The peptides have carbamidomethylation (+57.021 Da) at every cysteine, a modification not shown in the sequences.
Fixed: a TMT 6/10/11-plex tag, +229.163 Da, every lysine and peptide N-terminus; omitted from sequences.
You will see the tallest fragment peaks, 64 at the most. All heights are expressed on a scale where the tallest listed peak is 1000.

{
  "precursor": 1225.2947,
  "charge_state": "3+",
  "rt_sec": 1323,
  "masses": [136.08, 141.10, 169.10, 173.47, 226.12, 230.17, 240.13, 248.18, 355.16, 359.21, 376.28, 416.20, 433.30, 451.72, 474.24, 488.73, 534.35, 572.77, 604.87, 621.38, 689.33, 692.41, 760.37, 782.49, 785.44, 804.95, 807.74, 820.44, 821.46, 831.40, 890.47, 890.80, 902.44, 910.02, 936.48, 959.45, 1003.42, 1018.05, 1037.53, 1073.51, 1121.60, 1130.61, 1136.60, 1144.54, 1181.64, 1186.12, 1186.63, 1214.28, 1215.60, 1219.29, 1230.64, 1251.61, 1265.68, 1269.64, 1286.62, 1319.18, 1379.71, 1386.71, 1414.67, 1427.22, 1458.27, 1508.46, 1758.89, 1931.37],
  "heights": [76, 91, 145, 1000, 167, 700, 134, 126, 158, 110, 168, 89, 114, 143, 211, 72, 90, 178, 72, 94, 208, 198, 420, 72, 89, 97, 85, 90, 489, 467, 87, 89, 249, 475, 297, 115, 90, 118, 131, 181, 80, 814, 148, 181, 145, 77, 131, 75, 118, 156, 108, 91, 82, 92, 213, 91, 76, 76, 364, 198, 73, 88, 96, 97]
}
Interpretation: EDSGAAAAGNAAAQPQSEPLKDVTN[Deamidated]EASTGK
How sure: firm, 99%
Mods: deamidation on N25
Molecular formula: C145[13C]12H256N39[15N]3O58
Mass error: -1.8 ppm
Explained intensity: 68%
Identified fragments: 1130.61 [y17(2+)], 230.17 [cleaved tag], 821.46 [y6], 910.02 [y13(2+)], 831.40 [b7], 760.37 [b6], 1414.67 [b14], 936.48 [y7], 902.44 [b8], 1286.62 [b13], 474.24 [b2], 689.33 [b5], 692.41 [y5], 1427.22 [b25(2+)], 1073.51 [b10], 1144.54 [b11], 376.28 [y1], 226.12 [internal-QP], 1219.29 [precursor-H2O(3+)], 1136.60 [y9], 1037.53 [y8], 1186.63 [y18-NH3(2+)+i], 1215.60 [b12], 1018.05 [y15(2+)], 959.45 [b9], 433.30 [y2], 359.21 [b1], 804.95 [y11(2+)], 621.38 [y4], 1269.64 [b22(2+)], 1319.18 [b23(2+)], 534.35 [y3], 1265.68 [y20(2+)], 1121.60 [y17-H2O(2+)], 1186.12 [y18-NH3(2+)], 1386.71 [y23(2+)]

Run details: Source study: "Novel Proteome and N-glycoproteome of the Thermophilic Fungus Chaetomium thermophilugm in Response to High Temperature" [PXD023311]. Sample: Thermochaetoides thermophila. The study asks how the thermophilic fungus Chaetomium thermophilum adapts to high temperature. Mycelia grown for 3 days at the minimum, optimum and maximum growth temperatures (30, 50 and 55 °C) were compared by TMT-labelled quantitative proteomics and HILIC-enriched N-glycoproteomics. Sample details: strain: CGMCC 3.17990; material: mycelium; medium: CCM medium; time: 3 days growth; temperature: 30, 50 and 55 °C mixed in one TMT set; fraction: 1. Peptides were produced with trypsin as the protease. The mass spectrometer used was Q Exactive Plus, with HCD as the fragmentation method.